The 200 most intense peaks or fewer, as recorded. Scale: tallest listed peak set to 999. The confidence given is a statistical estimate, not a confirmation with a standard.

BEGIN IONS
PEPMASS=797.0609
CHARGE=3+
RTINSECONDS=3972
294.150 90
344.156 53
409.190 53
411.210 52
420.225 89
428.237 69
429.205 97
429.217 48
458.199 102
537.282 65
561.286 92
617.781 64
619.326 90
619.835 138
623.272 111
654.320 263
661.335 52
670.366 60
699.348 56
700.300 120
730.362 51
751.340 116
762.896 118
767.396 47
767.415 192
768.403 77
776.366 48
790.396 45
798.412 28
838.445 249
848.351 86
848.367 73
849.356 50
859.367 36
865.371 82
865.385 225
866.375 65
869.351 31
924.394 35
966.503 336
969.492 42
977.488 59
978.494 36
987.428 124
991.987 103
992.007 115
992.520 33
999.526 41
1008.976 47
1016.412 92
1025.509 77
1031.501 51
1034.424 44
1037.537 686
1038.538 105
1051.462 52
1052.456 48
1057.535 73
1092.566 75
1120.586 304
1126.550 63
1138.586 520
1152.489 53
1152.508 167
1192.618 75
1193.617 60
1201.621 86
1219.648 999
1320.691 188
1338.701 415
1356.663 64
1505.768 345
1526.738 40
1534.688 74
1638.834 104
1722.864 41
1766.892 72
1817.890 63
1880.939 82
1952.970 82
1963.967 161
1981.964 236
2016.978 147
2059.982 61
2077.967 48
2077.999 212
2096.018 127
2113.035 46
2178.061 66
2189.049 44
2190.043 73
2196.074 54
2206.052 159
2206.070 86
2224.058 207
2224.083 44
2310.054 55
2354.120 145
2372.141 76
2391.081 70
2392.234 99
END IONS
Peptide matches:
  KNADPQLAQATVTWNQNTNQF | confident, 99%
PTMs: none
Chemical formula: C103H157N31O35
Theoretical neutral mass: 2388.1458 Da
Mass error: +6.3 ppm
Intensity explained: 60%
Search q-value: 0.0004
From protein: Uncharacterized protein (A0A6M4B9K2)
Protein positions: 121-141
Precursor neutral mass: 2388.161 Da
Stretches of unproven order: K1-D4, P5-Q6
Peak identities: 294.150 = y2, 344.156 = int(QNT), 411.210 = b8-NH3++, 429.205 = b4, 458.199 = int(NQNT), 561.286 = b11-NH3++, 619.326 = b12++, 623.272 = y5, 654.320 = b6, 661.335 = b13-NH3++, 751.340 = y6, 762.896 = b14++, 767.396 = b7, 838.445 = b8, 848.351 = y7-NH3, 849.356 = y7-NH3 iso1, 865.385 = y7, 966.503 = b9, 1034.424 = y8-NH3, 1037.537 = b10, 1038.538 = b10 iso1, 1051.462 = y8, 1052.456 = y8 iso1, 1120.586 = b11-H2O, 1138.586 = b11, 1152.508 = y9, 1219.648 = b12-H2O, 1320.691 = b13-H2O, 1338.701 = b13, 1534.688 = y13-NH3, 1638.834 = b15, 1766.892 = b16, 1880.939 = b17, 1963.967 = b18-H2O, 1981.964 = b18, 2077.999 = b19-H2O, 2096.018 = b19, 2196.074 = a20, 2206.070 = b20-H2O, 2224.083 = b20

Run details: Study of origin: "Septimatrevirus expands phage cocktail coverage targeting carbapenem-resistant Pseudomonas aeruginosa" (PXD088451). The digestion used trypsin. Recorded on timsTOF HT.